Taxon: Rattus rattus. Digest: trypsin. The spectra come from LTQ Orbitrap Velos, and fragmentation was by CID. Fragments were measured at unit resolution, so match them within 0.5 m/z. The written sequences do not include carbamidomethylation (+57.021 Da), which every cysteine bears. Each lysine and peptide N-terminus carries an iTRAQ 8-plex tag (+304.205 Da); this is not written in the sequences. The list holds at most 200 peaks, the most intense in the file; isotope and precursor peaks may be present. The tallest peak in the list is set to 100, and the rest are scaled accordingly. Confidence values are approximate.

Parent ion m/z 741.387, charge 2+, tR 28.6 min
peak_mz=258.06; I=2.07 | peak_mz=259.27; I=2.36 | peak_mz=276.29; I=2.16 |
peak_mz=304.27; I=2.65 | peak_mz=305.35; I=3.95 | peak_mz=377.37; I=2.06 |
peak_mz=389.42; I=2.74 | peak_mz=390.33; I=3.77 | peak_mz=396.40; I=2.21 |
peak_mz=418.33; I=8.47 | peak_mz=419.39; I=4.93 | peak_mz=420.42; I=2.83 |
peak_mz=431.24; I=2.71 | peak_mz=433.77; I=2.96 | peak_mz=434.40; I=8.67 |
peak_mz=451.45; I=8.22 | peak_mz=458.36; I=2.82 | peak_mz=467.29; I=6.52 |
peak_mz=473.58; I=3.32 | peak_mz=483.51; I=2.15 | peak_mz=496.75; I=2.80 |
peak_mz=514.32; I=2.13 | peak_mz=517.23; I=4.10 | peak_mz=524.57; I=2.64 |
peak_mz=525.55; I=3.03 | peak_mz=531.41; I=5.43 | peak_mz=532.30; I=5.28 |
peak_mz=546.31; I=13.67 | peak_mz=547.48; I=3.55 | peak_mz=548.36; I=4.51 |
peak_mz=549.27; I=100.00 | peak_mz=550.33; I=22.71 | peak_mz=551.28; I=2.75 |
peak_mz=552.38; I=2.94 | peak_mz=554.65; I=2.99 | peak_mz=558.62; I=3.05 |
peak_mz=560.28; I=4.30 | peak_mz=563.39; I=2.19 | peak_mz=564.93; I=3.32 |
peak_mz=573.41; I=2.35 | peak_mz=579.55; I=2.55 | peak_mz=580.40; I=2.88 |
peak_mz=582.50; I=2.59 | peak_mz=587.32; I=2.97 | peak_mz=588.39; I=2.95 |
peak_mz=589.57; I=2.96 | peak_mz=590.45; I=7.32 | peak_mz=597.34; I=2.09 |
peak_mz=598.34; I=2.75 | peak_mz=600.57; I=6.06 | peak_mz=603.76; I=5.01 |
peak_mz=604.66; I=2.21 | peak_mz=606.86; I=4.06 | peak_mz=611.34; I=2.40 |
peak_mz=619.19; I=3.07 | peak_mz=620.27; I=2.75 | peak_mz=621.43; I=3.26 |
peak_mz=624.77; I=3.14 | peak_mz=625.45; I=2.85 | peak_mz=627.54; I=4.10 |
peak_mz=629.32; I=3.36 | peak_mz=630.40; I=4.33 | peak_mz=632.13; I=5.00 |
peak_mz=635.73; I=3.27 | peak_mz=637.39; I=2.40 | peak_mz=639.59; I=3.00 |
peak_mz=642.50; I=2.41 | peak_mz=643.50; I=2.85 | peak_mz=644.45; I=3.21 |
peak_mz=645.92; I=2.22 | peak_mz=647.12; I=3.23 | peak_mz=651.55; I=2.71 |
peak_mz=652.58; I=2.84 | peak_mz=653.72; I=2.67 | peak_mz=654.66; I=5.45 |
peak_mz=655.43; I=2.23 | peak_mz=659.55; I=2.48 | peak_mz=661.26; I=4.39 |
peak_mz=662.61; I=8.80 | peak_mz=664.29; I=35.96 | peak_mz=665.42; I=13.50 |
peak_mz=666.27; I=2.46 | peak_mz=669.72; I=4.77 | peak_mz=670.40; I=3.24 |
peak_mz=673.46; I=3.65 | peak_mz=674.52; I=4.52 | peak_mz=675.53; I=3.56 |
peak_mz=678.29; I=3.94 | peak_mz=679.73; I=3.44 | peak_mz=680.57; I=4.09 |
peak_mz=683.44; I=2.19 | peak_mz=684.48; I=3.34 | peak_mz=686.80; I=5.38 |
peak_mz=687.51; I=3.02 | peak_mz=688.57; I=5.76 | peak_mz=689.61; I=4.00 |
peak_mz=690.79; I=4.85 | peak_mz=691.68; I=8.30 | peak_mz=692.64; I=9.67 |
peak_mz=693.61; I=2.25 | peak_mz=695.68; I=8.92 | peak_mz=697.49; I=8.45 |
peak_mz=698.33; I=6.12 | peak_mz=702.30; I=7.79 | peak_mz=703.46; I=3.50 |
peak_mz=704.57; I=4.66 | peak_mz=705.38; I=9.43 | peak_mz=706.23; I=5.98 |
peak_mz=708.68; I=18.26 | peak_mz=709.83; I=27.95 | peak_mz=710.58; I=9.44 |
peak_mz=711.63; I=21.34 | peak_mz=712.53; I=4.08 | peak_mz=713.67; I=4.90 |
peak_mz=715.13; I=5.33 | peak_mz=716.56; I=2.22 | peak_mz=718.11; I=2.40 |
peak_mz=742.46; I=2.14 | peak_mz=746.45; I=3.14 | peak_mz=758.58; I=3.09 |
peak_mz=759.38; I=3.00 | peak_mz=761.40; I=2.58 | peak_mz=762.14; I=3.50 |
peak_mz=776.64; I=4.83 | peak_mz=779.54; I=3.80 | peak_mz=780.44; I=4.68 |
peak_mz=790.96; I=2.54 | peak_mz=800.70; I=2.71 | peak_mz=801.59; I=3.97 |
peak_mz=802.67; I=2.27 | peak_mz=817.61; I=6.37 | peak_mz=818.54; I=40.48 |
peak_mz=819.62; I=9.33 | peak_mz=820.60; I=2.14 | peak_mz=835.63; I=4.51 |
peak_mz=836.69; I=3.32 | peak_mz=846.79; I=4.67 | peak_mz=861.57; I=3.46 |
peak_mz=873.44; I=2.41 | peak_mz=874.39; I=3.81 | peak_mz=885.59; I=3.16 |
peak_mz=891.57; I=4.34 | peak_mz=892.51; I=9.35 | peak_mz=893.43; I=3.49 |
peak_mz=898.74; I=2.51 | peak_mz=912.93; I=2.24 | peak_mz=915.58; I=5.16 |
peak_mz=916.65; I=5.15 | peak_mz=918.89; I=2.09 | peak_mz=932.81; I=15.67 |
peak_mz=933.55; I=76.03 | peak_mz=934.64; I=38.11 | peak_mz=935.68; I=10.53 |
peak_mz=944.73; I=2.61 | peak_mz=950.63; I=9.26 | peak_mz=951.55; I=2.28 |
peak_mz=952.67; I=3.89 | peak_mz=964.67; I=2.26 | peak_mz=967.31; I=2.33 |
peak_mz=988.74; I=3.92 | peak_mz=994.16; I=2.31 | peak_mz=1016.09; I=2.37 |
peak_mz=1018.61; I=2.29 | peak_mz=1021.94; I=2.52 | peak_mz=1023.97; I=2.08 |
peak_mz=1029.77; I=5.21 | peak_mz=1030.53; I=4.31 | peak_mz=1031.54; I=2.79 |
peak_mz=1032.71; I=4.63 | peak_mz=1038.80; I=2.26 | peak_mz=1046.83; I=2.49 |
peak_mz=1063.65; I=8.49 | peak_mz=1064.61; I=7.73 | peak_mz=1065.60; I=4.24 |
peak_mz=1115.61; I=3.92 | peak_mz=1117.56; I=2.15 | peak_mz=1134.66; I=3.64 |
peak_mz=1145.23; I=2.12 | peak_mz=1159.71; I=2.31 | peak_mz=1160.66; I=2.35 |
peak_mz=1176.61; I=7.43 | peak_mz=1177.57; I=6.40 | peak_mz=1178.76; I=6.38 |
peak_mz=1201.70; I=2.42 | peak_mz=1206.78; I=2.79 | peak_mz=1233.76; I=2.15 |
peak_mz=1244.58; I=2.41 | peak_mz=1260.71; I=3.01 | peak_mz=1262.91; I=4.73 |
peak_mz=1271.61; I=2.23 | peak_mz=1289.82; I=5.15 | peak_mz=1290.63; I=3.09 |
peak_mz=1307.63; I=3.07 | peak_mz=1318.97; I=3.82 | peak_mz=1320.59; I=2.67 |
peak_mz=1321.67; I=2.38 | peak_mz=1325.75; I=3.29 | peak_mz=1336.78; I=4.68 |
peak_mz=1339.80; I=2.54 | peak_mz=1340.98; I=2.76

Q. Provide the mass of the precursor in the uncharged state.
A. 1480.759 Da, where the mass equals 2 times (m/z − 1.00728).

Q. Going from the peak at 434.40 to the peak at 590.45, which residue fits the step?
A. Here the gap is 156.05, a match for arginine (R) with its residue mass of 156.10.

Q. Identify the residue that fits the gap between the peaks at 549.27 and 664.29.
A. Here the gap is 115.02, a match for aspartate (D) with its residue mass of 115.03.

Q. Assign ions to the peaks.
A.
* 276.29 = y2 +TR
* 549.27 = y4 +LC
* 664.29 = y5 +D
* 892.51 = y7 +LD
* 434.40 = b1 +E
* 590.45 = b2 +R
* 818.54 = b4 +LD
* 933.55 = b5 +D
* 1307.63 = b8 +LCT
* 418.33 = y3-18
* 573.41 = b2-17
* 550.33 = y4 isotope
* 665.42 = y5 isotope
* 819.62 = b4 isotope
* 893.43 = y7 isotope
* 934.64 = b5 isotope

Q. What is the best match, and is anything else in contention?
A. ERLDDLCTR
P(correct): 99%
Other possibilities: none found

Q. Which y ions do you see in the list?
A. y2, y4, y5 and y7.